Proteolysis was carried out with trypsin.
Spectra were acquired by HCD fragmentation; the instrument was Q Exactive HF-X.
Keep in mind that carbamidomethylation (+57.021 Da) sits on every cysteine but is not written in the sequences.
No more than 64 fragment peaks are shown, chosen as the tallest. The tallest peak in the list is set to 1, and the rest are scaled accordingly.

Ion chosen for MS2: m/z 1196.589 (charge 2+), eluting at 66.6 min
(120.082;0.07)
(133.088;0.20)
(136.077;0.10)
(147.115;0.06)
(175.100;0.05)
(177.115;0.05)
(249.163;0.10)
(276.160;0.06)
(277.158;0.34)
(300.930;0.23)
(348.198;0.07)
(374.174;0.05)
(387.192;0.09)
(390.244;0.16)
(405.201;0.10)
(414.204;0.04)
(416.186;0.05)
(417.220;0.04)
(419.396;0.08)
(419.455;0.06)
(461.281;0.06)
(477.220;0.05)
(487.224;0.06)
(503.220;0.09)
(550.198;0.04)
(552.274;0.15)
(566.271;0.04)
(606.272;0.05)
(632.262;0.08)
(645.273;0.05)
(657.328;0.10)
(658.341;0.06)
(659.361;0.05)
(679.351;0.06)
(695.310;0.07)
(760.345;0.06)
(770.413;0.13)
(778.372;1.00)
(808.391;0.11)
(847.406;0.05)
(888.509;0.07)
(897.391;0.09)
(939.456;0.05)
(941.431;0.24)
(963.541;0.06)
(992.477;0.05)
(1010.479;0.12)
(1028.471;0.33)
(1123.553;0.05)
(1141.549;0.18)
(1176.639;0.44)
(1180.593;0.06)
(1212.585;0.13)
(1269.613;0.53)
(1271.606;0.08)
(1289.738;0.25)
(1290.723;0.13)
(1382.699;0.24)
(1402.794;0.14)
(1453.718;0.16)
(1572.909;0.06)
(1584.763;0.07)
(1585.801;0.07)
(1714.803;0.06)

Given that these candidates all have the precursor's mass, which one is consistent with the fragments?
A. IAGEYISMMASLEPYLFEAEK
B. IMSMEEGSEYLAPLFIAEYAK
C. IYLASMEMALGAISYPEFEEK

C, i.e. IYLASMEMALGAISYPEFEEK. Looking at matched b and y ions, we get 2 for A, 1 for B and 21 for C.

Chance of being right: 0.99
Marked peaks: y6 778.372, y11 1269.613, b2 277.158, y8 1028.471, y12 1382.699, y7 941.431, y9 1141.549, b3 390.244, y13 1453.718, y4 552.274, y10 1212.585, b9 1010.479, b7 808.391, imm Y 136.077, a2 249.163, y3 405.201, int. PEFE 503.220, y3-H2O 387.192, int. PEFEE 632.262, y14 1584.763, imm F 120.082, int. YLA 348.198, y6-H2O 760.345, b4 461.281, b11 1180.593, y2 276.160, y1 147.115, b6 679.351, b9-H2O 992.477, b10 1123.553, int. PEF 374.174, b8 939.456